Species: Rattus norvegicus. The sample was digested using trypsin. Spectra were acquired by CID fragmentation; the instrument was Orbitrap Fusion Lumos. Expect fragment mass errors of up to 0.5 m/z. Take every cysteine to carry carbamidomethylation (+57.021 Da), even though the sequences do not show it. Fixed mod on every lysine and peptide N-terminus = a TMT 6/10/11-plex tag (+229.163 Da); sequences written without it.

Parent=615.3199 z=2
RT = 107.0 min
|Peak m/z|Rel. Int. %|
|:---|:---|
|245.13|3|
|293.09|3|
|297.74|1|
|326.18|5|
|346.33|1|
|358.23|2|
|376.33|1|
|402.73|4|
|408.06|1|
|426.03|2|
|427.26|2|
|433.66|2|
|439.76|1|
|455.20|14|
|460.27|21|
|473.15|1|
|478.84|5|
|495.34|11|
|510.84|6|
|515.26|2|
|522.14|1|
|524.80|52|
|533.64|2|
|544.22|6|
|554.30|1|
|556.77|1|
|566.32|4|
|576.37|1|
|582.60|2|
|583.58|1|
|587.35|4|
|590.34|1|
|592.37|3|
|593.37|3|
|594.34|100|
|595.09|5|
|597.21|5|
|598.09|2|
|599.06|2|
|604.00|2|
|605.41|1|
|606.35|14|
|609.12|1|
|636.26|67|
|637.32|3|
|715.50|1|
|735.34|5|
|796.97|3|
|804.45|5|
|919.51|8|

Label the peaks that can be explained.
426.03 -> y3 +DEY, 636.26 -> y5 +PL, 735.34 -> y6 +V, 495.34 -> b2 +QH, 594.34 -> b3 +V, 804.45 -> b5 +PL, 919.51 -> b6 +D, 460.27 -> b6^2, 524.80 -> b7^2 +E, 293.09 -> y2-18, 566.32 -> a3, 606.35 -> precursor-18^2, 637.32 -> y5 iso1

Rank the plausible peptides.
QHVPLDEY [0.99]

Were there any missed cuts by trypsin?
Zero.

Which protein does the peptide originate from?
Isoamyl acetate-hydrolyzing esterase 1 homolog (Iah1, Q711G3), residues 100 to 107.

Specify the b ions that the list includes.
b2, b3, b5, b6 and b7.